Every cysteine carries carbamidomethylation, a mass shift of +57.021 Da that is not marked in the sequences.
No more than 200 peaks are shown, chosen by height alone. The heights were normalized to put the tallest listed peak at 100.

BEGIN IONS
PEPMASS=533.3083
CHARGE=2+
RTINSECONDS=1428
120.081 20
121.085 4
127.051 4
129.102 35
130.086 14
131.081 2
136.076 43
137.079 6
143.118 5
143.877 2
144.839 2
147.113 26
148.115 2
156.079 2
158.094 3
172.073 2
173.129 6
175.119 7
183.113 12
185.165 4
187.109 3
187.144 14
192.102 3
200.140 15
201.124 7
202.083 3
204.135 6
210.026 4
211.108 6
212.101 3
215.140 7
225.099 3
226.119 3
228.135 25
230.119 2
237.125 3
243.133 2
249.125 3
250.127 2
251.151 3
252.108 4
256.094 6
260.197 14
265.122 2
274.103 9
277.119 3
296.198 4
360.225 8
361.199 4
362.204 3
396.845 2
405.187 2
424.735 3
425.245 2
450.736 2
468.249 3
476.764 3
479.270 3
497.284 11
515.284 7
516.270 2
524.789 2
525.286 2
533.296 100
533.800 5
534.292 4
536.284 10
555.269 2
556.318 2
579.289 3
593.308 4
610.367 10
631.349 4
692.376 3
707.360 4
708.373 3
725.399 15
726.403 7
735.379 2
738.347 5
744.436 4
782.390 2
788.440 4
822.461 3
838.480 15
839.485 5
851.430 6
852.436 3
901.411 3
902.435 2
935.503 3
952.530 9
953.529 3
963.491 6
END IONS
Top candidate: LNLDIHNVK, 99%
Chemical formula: C47H80N14O14
Precursor mass error: +3.9 ppm
Explained intensity: 33%
Backbone bonds with an ion: 7 of 8
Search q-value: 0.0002
Measured neutral mass: 1064.602 Da
Peak assignments: 129.102 -> y1-H2O, 147.113 -> y1, 228.135 -> b2, 725.399 -> y6, 200.140 -> a2, 838.480 -> y7, 130.086 -> y1-NH3, 497.284 -> y4, 610.367 -> y5, 952.530 -> y8, 360.225 -> y3, 726.403 -> y6 isotope, 211.108 -> b2-NH3, 839.485 -> y7 isotope, 479.270 -> y4-H2O, 476.764 -> y8^2, 953.529 -> y8 isotope, 935.503 -> y8-NH3, 468.249 -> y8-NH3^2, 708.373 -> y6-NH3, 524.789 -> prec-NH3^2, 148.115 -> y1 isotope

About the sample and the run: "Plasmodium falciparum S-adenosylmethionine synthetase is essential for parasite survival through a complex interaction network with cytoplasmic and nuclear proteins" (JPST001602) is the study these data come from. The study characterises S-adenosylmethionine synthetase (PfSAMS) of Plasmodium falciparum with a conditional knockdown and proximity-dependent biotin identification (BioID). Parasite lines expressing PfSAMS fused to GFP-BirA were biotin-labelled, and biotinylated proteins from schizonts or gametocytes were enriched on streptavidin and compared with controls to define the PfSAMS interaction network. Experimental condition: organism: Plasmodium falciparum; strain: NF54; extract: streptavidin pull-down of biotinylated proteins; method: nanoLC-MS/MS Orbitrap Exploris 480 DDA positive mode. Digestion of the proteins employed trypsin. Fragmentation type: HCD.